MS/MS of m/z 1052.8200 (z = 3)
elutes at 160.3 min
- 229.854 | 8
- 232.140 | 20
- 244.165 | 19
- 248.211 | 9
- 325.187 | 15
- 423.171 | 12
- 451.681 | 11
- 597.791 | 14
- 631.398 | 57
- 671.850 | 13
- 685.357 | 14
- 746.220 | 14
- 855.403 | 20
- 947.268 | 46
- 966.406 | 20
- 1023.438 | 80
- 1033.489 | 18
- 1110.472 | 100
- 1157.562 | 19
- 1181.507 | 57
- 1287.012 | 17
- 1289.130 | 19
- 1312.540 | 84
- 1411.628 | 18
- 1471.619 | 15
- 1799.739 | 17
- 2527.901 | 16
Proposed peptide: AISAVQDSFNPNDIATTVMASGTQMDQMGR
Reliability: 90%
Also possible: none in contention
Mods: none | Formula: C129H210N38O48S3 | Explained intensity: 59% | Bonds covered: 9 of 29 | Protein match: NADH:flavin oxidoreductase/NADH oxidase N-terminal domain-containing protein (CELE_F17A9.5, O16215) | Organism: Caenorhabditis elegans | Order taken from the database: A1-D7, S8-N10, P11-T17, T23-M28, G29-R30
Matched peaks:
232.140  y(2)
244.165  a(3)
325.187  b(4)-H2O
685.357  b(7)
966.406  y(8)
1023.438  y(9)
1033.489  b(10)
1110.472  y(10)
1181.507  y(11)
1312.540  y(12)
1411.628  y(13)

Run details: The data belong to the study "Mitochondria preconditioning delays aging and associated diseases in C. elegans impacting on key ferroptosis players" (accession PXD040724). This sample is of Caenorhabditis elegans origin. Sample details: material: whole worms; extract: tryptic digest of worm lysate. Digested with trypsin. Instrument of acquisition: Q Exactive.